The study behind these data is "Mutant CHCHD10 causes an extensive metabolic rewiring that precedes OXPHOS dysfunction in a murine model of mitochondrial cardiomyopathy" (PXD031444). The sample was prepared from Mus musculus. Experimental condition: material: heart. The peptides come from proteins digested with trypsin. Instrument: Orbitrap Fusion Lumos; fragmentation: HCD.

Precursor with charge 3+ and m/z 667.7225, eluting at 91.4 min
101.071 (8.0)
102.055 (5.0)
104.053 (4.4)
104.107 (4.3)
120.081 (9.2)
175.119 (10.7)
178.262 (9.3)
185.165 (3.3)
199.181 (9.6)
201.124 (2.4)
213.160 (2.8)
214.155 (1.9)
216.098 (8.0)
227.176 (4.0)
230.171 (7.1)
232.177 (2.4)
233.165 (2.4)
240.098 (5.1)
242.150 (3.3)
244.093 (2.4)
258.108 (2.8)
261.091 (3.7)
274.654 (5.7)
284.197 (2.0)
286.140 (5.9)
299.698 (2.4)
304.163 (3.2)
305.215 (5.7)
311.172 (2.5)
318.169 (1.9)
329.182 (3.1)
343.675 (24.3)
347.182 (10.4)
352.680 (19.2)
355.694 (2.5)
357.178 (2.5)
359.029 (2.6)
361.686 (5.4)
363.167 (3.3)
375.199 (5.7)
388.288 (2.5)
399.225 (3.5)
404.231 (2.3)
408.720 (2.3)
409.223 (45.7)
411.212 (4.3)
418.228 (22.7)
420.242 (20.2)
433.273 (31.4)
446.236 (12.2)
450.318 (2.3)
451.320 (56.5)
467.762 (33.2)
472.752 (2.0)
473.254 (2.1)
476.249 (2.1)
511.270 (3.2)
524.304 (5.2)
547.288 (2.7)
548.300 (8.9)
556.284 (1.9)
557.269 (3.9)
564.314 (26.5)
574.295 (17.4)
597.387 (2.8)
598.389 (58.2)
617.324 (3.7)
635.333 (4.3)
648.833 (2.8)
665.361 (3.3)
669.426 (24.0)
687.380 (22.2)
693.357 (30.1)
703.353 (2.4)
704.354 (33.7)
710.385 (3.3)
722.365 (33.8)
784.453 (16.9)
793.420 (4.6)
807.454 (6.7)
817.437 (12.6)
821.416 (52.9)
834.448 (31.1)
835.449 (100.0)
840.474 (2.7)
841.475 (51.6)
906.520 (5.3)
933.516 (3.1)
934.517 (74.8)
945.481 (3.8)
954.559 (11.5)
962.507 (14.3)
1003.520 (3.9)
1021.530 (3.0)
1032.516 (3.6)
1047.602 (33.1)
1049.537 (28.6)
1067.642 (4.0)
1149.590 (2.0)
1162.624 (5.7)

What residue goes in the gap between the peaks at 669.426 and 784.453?
Here the gap is 115.027, a match for aspartate (D) with its residue mass of 115.027.

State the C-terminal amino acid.
Lysine (K)

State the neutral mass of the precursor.
2000.146 Da; that is (m/z − 1.00728) times 3.

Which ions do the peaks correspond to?
m/z 835.449: b5
m/z 934.517: b6
m/z 598.389: y2
m/z 451.320: y1
m/z 841.475: y5
m/z 722.365: b4
m/z 704.354: b4-H2O
m/z 1047.602: b7
m/z 669.426: y3
m/z 420.242: b1
m/z 784.453: y4
m/z 817.437: b5-H2O
m/z 954.559: y6
m/z 199.181: int LI-CO
m/z 120.081: imm F
m/z 548.300: b2
m/z 101.071: imm Q
m/z 216.098: int QS
m/z 807.454: a5
m/z 286.140: int IGD
m/z 305.215: whole tag
m/z 906.520: a6
m/z 635.333: b3
m/z 1067.642: y7
m/z 227.176: int LI
m/z 617.324: b3-H2O
m/z 399.225: int LIGD
m/z 185.165: int LV-CO
m/z 213.160: int LV
m/z 357.178: int IGDA
m/z 201.124: int SL
m/z 299.698: y2++
m/z 244.093: int GDA
m/z 284.197: int LIG

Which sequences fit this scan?
  (tmtpro)-N(deam)QSSLVLIGDAFK(tmtpro) (prob. 99%)

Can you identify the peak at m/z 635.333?
m/z 635.333 is identified as b3, representing the first 3 residues (NQS), charge 1+.

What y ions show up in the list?
y1, y2, y3, y4, y5, y6 and y7.